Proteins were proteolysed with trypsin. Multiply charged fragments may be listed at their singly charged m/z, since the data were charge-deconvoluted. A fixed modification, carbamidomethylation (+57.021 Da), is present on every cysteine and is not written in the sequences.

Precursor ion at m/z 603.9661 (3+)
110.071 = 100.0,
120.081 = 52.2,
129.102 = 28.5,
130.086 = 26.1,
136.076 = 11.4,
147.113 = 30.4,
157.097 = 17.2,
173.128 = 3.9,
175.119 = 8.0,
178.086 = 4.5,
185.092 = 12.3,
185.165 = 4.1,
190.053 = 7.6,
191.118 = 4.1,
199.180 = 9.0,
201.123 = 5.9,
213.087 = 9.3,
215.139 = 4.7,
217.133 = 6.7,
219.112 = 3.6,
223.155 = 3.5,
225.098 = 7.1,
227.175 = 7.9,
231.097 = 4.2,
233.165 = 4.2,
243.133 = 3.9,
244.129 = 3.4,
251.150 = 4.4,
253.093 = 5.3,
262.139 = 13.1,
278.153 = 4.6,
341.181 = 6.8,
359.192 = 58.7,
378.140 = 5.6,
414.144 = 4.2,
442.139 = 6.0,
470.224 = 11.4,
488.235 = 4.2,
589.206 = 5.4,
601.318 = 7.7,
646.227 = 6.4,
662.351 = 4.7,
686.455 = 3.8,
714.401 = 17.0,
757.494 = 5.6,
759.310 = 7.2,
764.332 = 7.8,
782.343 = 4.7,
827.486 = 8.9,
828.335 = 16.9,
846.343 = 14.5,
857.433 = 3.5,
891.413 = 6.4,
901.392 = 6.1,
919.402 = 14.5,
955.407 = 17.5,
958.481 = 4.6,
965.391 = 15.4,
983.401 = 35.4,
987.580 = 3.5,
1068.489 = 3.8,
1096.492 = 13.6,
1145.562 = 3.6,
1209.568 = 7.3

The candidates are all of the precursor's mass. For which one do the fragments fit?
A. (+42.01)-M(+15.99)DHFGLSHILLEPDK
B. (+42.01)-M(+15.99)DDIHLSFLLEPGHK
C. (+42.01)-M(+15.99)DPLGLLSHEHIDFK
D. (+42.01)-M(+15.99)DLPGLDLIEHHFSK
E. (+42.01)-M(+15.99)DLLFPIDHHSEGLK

The peptide is (+42.01)-M(+15.99)DHFGLSHILLEPDK (A).

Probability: 99%
Assigned peaks: 110.07 [immonium H], 120.08 [immonium F], 129.10 [y1-H2O], 130.09 [y1-NH3], 147.11 [y1], 173.13 [internal LS-CO], 185.09 [internal PD-CO], 190.05 [b1], 199.18 [internal IL-CO], 201.12 [internal LS], 213.09 [internal PD], 215.14 [internal LE-CO], 223.16 [internal HI-CO], 225.10 [internal SH], 227.18 [internal IL], 243.13 [internal LE], 244.13 [y2-H2O], 251.15 [internal HI], 253.09 [internal DH], 262.14 [y2], 341.18 [y3-H2O], 359.19 [y3], 378.14 [b3-CH4SO], 414.14 [a3], 442.14 [b3], 470.22 [y4-H2O], 488.24 [y4], 589.21 [b4], 601.32 [y5], 646.23 [b5], 714.40 [y6], 759.31 [b6], 782.34 [b7-CH4SO], 827.49 [y7], 828.34 [b7-H2O], 846.34 [b7], 919.40 [b8-CH4SO], 955.41 [a8], 965.39 [b8-H2O], 983.40 [b8], 1068.49 [a9], 1096.49 [b9], 1209.57 [b10]